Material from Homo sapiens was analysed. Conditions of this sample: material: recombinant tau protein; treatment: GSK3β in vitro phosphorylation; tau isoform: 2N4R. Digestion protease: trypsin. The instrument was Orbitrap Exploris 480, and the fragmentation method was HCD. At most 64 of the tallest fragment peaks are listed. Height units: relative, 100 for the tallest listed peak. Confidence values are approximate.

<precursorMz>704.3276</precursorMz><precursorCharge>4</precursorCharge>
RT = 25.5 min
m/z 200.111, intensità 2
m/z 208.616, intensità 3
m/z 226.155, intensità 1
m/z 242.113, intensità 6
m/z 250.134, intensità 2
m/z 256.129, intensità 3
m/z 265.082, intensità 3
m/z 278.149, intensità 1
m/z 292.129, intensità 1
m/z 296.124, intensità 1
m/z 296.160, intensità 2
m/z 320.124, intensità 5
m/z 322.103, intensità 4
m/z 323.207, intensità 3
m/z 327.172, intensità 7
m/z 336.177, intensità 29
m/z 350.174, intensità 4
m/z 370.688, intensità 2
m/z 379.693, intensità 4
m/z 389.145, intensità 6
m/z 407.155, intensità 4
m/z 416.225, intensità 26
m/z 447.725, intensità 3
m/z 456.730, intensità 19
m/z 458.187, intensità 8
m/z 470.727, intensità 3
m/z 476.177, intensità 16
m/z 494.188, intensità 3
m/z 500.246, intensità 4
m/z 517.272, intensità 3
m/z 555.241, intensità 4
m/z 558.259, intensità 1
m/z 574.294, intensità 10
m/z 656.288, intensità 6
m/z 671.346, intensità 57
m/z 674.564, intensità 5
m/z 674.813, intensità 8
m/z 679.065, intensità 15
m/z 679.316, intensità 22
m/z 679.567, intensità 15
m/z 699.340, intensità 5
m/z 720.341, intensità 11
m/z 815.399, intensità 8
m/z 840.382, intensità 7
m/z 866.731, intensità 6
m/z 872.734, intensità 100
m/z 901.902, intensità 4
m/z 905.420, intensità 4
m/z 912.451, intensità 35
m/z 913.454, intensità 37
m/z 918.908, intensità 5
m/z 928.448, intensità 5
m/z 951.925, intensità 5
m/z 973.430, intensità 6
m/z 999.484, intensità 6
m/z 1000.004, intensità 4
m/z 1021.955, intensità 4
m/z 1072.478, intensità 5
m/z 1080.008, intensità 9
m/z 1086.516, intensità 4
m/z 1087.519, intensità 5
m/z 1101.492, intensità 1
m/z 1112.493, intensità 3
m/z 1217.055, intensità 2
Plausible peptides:
  TPPSSGEPPKSGDRS(fo)GYSSPGSPGTPGSR (doubtful)
  TPPSSGEPPKS(fo)GDRSGYSSPGSPGTPGSR (doubtful)
Measured neutral mass: 2813.281 Da
Peak labels, taking the likeliest candidate:
872.73: y27+++
671.35: y7+
913.45: y10+ isotope
912.45: y10+
336.18: y7++
416.23: y4+
679.32: y28++++ isotope
456.73: y10++
679.57: y28++++ 2nd isotope
679.07: y28++++
720.34: y22+++
574.29: y6+
1080.01: y22++
815.40: y9+
458.19: internal PSSGE
840.38: y26+++
327.17: y7-H2O++
656.29: b7+
242.11: internal SPG
999.48: y11+
1072.48: b22++
951.93: b19++
1087.52: y12+ isotope
918.91: y19++
500.25: y11++
1086.52: y12+
379.69: y8++
555.24: internal PPSSGE
208.62: y4++
517.27: y5+
256.13: internal PGT
1112.49: b23-NH3++
323.21: internal PPK
447.73: y10-H2O++
250.13: y5-H2O++
370.69: y8-H2O++
296.16: b3+
226.16: internal PK
278.15: b3-H2O+